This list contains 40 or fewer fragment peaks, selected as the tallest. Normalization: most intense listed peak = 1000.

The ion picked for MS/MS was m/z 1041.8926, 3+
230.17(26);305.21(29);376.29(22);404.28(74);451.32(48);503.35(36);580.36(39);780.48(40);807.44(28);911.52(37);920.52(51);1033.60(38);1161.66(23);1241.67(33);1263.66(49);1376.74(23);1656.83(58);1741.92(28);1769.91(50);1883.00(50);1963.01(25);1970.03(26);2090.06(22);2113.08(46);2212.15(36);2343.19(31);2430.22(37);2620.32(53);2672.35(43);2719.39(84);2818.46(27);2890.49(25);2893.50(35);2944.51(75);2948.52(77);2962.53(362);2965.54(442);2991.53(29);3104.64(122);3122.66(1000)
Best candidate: none found

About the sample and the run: The sample was sourced from Rattus norvegicus. Experimental condition: material: hippocampus; time: aged (70 weeks old at start); tmt mix: ethanol gavage and water gavage rats; fraction: 14. Digestion protease: trypsin. Tandem mass spectra were obtained on Q Exactive HF.